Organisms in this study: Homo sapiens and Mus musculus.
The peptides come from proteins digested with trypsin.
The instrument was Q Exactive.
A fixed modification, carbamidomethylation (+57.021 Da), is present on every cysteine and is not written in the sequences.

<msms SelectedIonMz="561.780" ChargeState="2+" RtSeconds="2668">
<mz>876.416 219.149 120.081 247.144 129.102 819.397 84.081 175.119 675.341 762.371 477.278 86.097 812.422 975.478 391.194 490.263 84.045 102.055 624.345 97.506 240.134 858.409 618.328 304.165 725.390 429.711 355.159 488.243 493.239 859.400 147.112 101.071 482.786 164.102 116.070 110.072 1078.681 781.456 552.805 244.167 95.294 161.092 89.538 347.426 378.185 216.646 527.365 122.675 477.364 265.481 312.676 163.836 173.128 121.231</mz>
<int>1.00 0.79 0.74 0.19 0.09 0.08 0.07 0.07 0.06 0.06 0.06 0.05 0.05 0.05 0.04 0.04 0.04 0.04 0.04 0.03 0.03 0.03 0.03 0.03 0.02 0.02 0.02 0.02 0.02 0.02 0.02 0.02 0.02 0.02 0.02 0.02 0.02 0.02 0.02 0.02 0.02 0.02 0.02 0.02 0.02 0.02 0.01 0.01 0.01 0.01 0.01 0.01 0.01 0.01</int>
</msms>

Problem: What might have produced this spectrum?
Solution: FVGGSGQVSER - 99%

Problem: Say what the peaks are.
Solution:
84.045: imm(E-H2O)
101.071: imm(Q)
102.055: imm(E)
120.081: imm(F)
175.119: y1
219.149: a2
247.144: b2
304.165: b3
391.194: y3
429.711: y9-H2O 2+
488.243: y10 2+
490.263: y4
675.341: y6
762.371: y7
819.397: b9
858.409: y9-H2O
876.416: y9
975.478: y10
Probable co-eluting peptide: EKDIQEESTFSSRK, 3+, precursor 561.94. Ions: y1 147.112, y4 477.278, y5 624.345, y6 725.390, y7 812.422